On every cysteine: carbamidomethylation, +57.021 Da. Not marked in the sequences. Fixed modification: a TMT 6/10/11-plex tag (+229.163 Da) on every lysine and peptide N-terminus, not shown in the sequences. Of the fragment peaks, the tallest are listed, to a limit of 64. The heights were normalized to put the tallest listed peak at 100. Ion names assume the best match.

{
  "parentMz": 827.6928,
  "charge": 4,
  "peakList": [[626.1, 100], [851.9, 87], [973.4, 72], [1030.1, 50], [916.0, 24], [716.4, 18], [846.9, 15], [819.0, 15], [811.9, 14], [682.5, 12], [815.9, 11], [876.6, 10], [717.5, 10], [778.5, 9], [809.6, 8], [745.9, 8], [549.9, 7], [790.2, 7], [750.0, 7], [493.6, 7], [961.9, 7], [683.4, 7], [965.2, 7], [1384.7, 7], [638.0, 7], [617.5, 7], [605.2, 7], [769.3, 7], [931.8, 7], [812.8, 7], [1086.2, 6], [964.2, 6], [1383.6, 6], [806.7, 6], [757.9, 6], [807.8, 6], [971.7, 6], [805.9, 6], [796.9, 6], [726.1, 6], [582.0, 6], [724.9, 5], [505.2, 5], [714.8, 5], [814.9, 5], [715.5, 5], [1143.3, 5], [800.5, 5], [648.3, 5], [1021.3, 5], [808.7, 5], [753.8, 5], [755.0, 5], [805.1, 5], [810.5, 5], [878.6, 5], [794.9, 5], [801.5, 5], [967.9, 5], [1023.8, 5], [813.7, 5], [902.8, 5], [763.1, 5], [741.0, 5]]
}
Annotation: no assignments
Best candidate: unassigned

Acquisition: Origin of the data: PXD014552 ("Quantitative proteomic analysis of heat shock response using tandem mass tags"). Species sampled: Saccharomyces cerevisiae. Yeast proteome changes during the heat shock response were quantified with TMT 2-plex labelling to assess the precision of peptide-level quantitation using multinotch MS3. Each labelled mix combines two conditions, was fractionated by basic-pH reversed-phase chromatography, and was analysed as a series of fractions; three such experiments were run. Experimental condition: run type: fraction series; method: TMT 2-plex, multinotch SPS-MS3, Orbitrap Fusion; fraction: super-fraction 1. Fragments were measured at unit resolution, so match them within 0.5 m/z.